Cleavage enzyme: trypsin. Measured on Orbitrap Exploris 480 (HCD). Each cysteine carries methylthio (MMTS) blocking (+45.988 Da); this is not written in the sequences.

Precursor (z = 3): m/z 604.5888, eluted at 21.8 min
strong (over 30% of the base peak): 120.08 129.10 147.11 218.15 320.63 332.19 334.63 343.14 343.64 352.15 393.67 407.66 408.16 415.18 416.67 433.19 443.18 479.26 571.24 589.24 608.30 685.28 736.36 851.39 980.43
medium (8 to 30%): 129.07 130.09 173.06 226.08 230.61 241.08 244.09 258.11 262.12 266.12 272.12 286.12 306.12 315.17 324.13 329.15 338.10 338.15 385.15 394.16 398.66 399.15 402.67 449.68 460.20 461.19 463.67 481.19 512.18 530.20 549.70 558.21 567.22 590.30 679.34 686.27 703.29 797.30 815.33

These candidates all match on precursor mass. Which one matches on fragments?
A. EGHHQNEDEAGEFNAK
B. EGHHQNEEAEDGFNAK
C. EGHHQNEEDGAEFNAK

C.

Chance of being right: 99%
Fragment assignments: y(1) 147.11, y(2) 218.15, y(3) 332.19, y(4) 479.26, y(5) 608.30, y(6) 679.34, y(7) 736.36, y(8) 851.39, y(9) 980.43, b(3) 324.13, b(4) 461.19, b(5) 589.24, b(6) 703.29, b(6)++ 352.15, b(7)++ 416.67, b(8)++ 481.19, b(10)++ 567.22, y(1)-H2O 129.10, y(1)-NH3 130.09, y(3)-NH3 315.17, y(5)-H2O 590.30, b(3)-H2O 306.12, b(4)-H2O 443.18, b(5)-H2O 571.24, b(5)-H2O++ 286.12, b(6)-H2O 685.28, b(6)-H2O++ 343.14, b(7)-H2O++ 407.66, b(7)-NH3++ 408.16, b(9)-NH3++ 530.20, b(10)-H2O++ 558.21, a(4) 433.19, internal-GA 129.07, internal-DG 173.06, internal-NE-H2O 226.08, internal-NE 244.09, internal-GAE 258.11, internal-FN 262.12, internal-HQ 266.12, internal-GHHQ 460.20, immonium F 120.08